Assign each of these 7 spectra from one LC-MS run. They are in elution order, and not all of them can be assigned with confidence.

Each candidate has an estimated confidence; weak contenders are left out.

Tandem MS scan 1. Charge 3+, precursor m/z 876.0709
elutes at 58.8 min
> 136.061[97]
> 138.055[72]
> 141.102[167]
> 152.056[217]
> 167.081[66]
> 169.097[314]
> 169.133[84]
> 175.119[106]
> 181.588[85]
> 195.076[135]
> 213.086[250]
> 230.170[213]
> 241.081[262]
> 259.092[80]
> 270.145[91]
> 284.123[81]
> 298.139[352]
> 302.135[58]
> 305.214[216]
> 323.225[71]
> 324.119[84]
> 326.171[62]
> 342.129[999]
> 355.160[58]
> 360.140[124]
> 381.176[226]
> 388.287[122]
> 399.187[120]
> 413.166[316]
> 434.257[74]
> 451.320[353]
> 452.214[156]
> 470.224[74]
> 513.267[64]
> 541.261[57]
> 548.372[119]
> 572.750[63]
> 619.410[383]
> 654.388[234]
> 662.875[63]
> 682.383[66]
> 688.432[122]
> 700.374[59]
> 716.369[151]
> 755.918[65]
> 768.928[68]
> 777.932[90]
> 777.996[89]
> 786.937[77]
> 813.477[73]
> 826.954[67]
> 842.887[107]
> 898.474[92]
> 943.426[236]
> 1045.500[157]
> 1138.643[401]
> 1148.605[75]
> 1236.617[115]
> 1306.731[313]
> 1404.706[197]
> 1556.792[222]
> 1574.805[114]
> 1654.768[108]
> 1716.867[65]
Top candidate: none found
Observed mass: 2625.191 Da

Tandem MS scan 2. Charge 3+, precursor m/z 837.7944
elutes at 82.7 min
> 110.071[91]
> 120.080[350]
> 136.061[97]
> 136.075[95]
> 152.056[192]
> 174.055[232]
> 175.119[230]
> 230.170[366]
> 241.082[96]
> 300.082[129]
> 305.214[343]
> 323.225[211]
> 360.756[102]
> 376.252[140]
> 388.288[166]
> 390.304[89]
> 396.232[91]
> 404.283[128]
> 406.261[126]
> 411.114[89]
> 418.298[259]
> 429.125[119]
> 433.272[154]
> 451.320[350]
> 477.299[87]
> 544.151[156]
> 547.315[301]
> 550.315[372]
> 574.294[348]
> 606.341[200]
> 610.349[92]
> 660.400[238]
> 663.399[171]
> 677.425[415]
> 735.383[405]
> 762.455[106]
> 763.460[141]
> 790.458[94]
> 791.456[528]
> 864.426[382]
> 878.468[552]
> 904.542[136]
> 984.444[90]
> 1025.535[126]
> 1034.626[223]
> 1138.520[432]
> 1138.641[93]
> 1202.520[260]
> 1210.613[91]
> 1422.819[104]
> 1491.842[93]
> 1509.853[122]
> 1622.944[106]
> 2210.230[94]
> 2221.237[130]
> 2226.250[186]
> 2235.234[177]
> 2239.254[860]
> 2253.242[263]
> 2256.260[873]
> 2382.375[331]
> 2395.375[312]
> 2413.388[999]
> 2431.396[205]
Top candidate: (+304.21)-TGSLQLSSTSIGTSS(+79.97)LK(+304.21)R
Probability: 40%
Other possibilities: (+304.21)-TGSLQLSSTSIGTS(+79.97)SLK(+304.21)R (prob. 35%); (+304.21)-TGSLQLSSTSIGT(+79.97)SSLK(+304.21)R (prob. 15%)
Observed mass: 2510.361 Da
Ion assignments for the leading candidate: y1 (175.119), intact tag (305.214), y3 2+ (360.756), b1 (406.261), b3 (550.315), b4 (663.399), a5 (763.460), b5 (791.456), b6 (904.542), y7-H3PO4 (1034.626), y11-H3PO4 (1422.819), y12-H3PO4 (1509.853), y13-H3PO4 (1622.944)

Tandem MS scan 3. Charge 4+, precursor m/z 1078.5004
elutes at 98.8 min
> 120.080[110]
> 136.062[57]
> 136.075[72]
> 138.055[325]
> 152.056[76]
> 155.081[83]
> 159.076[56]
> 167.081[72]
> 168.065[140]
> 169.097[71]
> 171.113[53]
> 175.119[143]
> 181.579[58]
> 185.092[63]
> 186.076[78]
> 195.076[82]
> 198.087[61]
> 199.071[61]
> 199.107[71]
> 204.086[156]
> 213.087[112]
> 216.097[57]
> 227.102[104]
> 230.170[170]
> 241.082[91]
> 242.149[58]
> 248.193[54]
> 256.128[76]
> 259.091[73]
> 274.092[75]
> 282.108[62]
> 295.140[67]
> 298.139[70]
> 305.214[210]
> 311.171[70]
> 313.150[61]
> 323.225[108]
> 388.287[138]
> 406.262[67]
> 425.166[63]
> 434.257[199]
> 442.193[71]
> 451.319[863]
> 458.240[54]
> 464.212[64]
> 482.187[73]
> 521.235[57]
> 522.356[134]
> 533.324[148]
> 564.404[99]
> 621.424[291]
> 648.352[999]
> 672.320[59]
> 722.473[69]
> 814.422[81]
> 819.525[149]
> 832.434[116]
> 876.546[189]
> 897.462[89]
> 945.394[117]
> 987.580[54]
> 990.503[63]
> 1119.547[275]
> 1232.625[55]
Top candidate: (+304.21)-EVDPSTGELQS(+79.97)LQM(+15.99)PES(+79.97)EGPSSLDPSQEGPTGLK(+304.21)
Probability: 15%
Other possibilities: (+304.21)-EVDPSTGELQS(+79.97)LQM(+15.99)PESEGPS(+79.97)SLDPSQEGPTGLK(+304.21) (prob. 15%); (+304.21)-EVDPSTGELQS(+79.97)LQM(+15.99)PESEGPSS(+79.97)LDPSQEGPTGLK(+304.21) (prob. 10%); (+304.21)-EVDPSTGELQS(+79.97)LQM(+15.99)PESEGPSSLDPS(+79.97)QEGPTGLK(+304.21) (prob. 10%)
Observed mass: 4309.972 Da
Ion assignments for the leading candidate: internal GP (155.081), internal TG (159.076), internal PS-H2O (167.081), internal GL (171.113), internal PS (185.092), internal SQ-H2O (198.087), internal PT (199.107), internal DP (213.087), internal SQ (216.097), internal PE (227.102), internal LQ (242.149), internal GPT (256.128), internal PSQ-H2O (295.140), intact tag (305.214), internal PSQ (313.150), a1 (406.262), b1 (434.257), internal PSQE (442.193), y1 (451.319), b2 (533.324), y2 (564.404), y3 (621.424), b3 (648.352), y4 (722.473), b5-H2O (814.422), y5 (819.525), b5 (832.434), y6 (876.546), y7-H2O (987.580), b7 (990.503), b8 (1119.547), b9 (1232.625)

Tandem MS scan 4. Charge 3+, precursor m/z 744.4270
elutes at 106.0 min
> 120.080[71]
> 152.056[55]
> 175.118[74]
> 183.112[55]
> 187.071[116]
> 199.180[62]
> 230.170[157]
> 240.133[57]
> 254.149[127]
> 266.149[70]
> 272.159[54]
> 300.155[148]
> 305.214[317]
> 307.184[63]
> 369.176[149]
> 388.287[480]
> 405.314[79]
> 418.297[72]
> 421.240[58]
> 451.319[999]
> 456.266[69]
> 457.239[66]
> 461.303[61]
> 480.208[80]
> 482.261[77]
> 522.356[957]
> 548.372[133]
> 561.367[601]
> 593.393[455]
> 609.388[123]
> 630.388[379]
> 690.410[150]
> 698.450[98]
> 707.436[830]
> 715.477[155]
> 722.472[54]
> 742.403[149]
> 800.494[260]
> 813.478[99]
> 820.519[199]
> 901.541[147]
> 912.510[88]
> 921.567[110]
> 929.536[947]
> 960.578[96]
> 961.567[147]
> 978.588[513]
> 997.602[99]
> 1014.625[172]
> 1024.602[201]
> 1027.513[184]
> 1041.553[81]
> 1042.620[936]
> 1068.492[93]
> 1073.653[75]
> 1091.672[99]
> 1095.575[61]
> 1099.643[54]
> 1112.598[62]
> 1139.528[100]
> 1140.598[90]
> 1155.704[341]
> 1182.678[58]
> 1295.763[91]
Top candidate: not identified
Observed mass: 2230.259 Da

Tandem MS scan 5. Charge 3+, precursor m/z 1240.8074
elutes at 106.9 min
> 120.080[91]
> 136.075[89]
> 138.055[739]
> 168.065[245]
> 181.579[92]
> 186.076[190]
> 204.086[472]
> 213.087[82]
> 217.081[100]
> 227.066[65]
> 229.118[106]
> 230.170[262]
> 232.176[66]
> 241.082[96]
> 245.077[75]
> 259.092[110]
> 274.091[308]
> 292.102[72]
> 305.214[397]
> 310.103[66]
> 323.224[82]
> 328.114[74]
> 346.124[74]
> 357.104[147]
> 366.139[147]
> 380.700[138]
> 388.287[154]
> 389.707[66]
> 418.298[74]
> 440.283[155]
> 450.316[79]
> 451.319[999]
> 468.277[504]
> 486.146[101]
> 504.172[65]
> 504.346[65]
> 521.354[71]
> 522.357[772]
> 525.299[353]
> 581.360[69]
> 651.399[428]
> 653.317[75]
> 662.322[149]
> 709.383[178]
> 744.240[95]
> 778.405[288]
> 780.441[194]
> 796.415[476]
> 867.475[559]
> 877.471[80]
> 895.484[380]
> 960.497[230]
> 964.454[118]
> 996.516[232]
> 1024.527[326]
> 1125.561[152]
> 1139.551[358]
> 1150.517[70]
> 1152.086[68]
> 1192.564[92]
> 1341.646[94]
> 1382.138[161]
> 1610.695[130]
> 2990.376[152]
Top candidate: unknown
Observed mass: 3719.400 Da

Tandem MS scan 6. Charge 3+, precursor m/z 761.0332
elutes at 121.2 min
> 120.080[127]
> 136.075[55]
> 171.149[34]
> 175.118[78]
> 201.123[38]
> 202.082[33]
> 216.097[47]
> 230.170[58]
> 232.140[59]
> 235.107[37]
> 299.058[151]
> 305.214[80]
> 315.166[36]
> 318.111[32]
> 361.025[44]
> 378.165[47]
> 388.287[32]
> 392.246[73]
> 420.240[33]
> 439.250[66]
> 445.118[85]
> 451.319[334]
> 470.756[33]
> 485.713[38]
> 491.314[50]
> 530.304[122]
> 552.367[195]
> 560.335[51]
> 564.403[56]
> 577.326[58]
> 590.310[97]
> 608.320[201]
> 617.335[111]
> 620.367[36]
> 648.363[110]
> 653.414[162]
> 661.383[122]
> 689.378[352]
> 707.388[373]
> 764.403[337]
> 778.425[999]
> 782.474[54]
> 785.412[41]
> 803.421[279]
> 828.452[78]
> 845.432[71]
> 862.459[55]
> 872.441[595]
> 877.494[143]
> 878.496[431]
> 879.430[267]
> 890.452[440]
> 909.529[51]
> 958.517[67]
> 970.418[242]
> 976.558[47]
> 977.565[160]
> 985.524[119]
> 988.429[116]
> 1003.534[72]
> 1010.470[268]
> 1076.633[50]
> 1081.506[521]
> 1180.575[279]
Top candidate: (+304.21)-SVS(+79.97)ENSLVAMDFSGQIGR
Probability: 85%
Other possibilities: (+304.21)-SVSENS(+79.97)LVAMDFSGQIGR (prob. 10%)
Cleavages seen: 12 of 17
Observed mass: 2280.078 Da
Order not shown by the fragments: S3-S6, G14-I16
Ion assignments for the leading candidate: Imm-F (120.080), y1 (175.118), internal SL (201.123), internal NS (202.082), y2 (232.140), internal FS (235.107), intact tag (305.214), internal NSL (315.166), internal AMD (318.111), b1 (392.246), b2 (491.314), y5 (530.304), b3-H3PO4 (560.335), y6 (617.335), b4-H3PO4 (689.378), y7 (764.403), b5-H3PO4 (803.421), y8 (879.430), b6-H3PO4 (890.452), b6-H2O (970.418), b6 (988.429), b7-H3PO4 (1003.534), y9 (1010.470), y10 (1081.506), y11 (1180.575)

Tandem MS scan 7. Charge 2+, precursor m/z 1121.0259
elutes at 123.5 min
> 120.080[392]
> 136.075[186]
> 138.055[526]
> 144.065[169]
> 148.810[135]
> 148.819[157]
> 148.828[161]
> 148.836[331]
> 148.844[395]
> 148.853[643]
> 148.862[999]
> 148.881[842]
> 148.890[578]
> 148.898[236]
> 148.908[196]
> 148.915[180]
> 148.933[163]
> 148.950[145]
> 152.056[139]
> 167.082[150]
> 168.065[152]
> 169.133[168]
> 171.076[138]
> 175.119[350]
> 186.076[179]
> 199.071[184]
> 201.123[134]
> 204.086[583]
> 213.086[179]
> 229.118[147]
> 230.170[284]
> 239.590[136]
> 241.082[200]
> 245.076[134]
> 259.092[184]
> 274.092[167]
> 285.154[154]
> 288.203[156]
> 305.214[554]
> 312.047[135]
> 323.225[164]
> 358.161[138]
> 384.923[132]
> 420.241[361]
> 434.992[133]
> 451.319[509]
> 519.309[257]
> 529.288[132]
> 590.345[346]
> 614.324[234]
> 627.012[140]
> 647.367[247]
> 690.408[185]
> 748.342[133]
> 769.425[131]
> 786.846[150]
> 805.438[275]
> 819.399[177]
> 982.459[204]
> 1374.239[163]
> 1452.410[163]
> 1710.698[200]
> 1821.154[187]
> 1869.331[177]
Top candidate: unknown
Observed mass: 2240.037 Da

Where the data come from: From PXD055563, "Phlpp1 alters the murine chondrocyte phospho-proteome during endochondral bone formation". Organism(s): Mus musculus. Sample conditions: material: chondrocytes; extract: phosphopeptide enriched (Fe-NTA); fraction: 08. Digestion protease: trypsin. The instrument used was Orbitrap Fusion Lumos.